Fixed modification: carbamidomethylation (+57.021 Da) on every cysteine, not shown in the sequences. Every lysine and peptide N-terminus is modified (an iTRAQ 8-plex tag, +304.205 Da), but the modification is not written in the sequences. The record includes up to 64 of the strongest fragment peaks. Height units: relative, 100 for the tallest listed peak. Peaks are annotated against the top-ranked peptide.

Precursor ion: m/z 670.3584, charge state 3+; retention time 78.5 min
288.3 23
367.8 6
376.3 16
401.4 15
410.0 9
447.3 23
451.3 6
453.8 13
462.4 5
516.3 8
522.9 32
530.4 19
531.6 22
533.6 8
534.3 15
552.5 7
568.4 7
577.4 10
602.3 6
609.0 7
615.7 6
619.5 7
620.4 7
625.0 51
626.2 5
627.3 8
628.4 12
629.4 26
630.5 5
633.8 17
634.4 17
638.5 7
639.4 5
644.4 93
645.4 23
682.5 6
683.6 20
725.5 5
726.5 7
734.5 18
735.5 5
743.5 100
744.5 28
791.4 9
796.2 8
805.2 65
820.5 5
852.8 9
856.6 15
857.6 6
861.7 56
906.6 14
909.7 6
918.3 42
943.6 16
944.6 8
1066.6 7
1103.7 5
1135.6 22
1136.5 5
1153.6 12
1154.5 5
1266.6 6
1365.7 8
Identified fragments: 288.3 is y2 +LR; 401.4 is y3 +L; 530.4 is y4 +E; 644.4 is y5 +N; 743.5 is y6 +V; 856.6 is y7 +L; 943.6 is y8 +S; 1103.7 is y9 +C; 552.5 is y9^2; 638.5 is y11^2 +GD; 376.3 is b1 +A; 447.3 is b2 +A; 734.5 is b5 +SLS; 791.4 is b6 +G; 906.6 is b7 +D; 453.8 is b7^2; 1066.6 is b8 +C; 1153.6 is b9 +S; 577.4 is b9^2; 1266.6 is b10 +L; 633.8 is b10^2; 1365.7 is b11 +V; 683.6 is b11^2; 805.2 is b13^2 +NE; 861.7 is b14^2 +L; 918.3 is b15^2 +L; 627.3 is y5-NH3; 725.5 is y6-H2O; 726.5 is y6-NH3; 516.3 is b3-H2O; 1135.6 is b9-H2O; 568.4 is b9-H2O^2; 625.0 is b10-H2O^2; 796.2 is b13-H2O^2; 852.8 is b14-H2O^2; 629.4 is b4-H2O or y11-H2O^2; 645.4 is y5+i; 735.5 is b5+i; 744.5 is y6+i; 857.6 is y7+i; 944.6 is y8+i; 1136.5 is b9-H2O+i; 1154.5 is b9+i
Potential peptides:
1. AASLSGDCSLVNELLR (firm, 99%)
PTMs: only the fixed ones
Calculated mass: 2008.0566 Da
Share of listed intensity explained: 82%
Backbone bonds with an ion: 13 of 15
Order taken from the database: S3-S5

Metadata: Organism: Rattus rattus. Conditions of this sample: material: INS-1E insulinoma cells; strain: INS-1E. Protein digestion was performed with trypsin. MS instrument: LTQ Orbitrap Velos | fragmentation: CID. The fragment scans are low resolution (about ±0.5 m/z).